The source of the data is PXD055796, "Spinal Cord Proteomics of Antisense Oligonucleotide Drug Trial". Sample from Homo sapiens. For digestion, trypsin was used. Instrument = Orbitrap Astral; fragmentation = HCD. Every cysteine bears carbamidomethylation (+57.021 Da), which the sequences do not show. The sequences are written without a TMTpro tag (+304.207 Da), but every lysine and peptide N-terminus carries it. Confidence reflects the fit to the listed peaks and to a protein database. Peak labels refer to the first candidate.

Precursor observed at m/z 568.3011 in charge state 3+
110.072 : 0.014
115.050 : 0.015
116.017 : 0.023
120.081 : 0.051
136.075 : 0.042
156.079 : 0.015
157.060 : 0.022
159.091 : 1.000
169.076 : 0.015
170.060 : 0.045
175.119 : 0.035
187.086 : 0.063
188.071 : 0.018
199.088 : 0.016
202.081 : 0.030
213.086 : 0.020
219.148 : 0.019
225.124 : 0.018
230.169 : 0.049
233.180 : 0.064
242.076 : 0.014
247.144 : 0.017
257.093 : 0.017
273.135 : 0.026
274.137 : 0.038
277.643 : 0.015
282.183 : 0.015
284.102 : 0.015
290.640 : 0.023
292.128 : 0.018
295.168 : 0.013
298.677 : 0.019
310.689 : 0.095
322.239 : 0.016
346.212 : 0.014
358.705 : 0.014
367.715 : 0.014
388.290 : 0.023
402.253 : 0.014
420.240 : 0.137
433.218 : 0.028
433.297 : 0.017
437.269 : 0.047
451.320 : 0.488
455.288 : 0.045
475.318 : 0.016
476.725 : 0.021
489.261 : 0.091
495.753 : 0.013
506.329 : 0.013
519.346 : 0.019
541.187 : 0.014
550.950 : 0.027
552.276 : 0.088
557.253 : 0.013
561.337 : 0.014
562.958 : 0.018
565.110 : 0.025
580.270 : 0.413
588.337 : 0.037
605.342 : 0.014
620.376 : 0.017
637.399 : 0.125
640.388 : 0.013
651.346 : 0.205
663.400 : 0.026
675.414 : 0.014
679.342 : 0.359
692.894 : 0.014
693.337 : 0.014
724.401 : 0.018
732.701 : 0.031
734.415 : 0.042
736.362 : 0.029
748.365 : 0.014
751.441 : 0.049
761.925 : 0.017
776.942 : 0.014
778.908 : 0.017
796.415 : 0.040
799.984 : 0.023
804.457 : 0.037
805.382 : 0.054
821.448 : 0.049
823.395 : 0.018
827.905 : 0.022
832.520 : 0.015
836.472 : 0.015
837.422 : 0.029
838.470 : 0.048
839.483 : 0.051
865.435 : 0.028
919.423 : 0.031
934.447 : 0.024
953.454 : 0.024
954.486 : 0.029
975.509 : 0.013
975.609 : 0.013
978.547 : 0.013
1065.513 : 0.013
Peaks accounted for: immonium W at 159.091; y1 at 451.320; b2 at 580.270; b3 at 679.342; a3 at 651.346; b1 at 420.240; y2 at 637.399; y2-NH3++ at 310.689; a2 at 552.276; y3 at 751.441; y4-NH3 at 821.448; y4 at 838.470; y3-NH3 at 734.415; int. SN at 202.081; b5-H2O at 934.447; y2-NH3 at 620.376; y3-NH3++ at 367.715
Top hit: DCVWSNWK
Estimated confidence: 99%
Next best: n/a
Elemental formula: C65[13C]14H117N15[15N]4O20S
Theoretical neutral mass: 1701.8794 Da
Share of listed intensity explained: 61%
Bond coverage: 7 of 7
Protein: Isoform RTN1-C of Reticulon-1 (RTN1, Q16799-3)
Organism: Homo sapiens
Peptide ends: one end was not made by the enzyme
Order taken from the database: none